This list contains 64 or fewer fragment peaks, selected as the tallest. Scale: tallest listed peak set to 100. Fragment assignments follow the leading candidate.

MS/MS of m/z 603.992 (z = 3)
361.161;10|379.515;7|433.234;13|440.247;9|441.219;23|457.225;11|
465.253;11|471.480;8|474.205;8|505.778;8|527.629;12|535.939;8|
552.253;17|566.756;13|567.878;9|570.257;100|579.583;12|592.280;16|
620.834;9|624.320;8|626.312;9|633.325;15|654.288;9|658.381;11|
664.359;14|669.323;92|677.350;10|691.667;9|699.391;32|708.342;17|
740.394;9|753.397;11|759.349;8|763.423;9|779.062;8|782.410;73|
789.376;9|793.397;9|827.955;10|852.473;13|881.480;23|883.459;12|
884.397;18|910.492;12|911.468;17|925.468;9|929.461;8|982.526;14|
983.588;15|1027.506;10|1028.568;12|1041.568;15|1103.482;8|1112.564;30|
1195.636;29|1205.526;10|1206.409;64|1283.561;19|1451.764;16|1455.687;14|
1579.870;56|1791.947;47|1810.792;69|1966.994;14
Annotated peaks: 441.22 (y3 +ERH); 570.26 (y4 +E); 669.32 (y5 +V); 782.41 (y6 +L); 881.48 (y7 +V); 982.53 (y8 +T); 1451.76 (y12); 1579.87 (y13 +K); 699.39 (b6); 929.46 (b8 +ET); 465.25 (b8^2+); 1028.57 (b9 +V); 620.83 (b11^2+ +LV); 827.96 (b14^2+ +EER); 552.25 (y4-H2O); 440.25 (b4-H2O); 911.47 (b8-H2O); 505.78 (b9-H2O^2+)
Assignment: TEKVLQETVLVEERH
Reliability: 99%
Chemical formula: C78H132N22O27; Calculated mass: 1808.9632 Da; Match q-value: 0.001

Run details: The sample was sourced from Rattus norvegicus. Recorded for this sample: material: striatal slice releasate; extract: C18 microbead capture. The experiment did not involve protease digestion of the sample. Measurements were performed with timsTOF Pro 2 as the instrument.